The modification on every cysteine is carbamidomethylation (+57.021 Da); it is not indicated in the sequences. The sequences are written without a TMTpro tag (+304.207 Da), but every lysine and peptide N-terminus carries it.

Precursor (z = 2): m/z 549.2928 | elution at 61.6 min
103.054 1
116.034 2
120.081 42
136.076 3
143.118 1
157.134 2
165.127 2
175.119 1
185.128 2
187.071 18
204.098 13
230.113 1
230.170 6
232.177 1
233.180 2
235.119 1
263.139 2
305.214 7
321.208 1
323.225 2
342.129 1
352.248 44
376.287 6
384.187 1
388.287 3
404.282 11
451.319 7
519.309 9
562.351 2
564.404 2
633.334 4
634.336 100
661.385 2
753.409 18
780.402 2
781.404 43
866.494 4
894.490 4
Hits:
1. VDDFLAN, strong
Modified residues: only the fixed ones | Formula: C43[13C]7H77N9[15N]2O16 | Calculated mass: 1096.5725 Da | Backbone bonds with an ion: 5 of 6 | Taxon: Homo sapiens
Peak labels:
b3: 634.336
b4: 781.404
immonium F: 120.081
a4: 753.409
y2-NH3: 187.071
y2: 204.098
b1: 404.282
b2: 519.309
intact tag: 305.214
a1: 376.287
b5: 894.490
a5: 866.494
internal LA-CO: 157.134
internal LA: 185.128
y1-NH3: 116.034

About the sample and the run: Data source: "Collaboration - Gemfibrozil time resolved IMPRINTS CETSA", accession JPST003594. Sample: Homo sapiens. The sample: strain: PC3; fraction: 5. Enzyme: trypsin. Acquired on Q Exactive with HCD.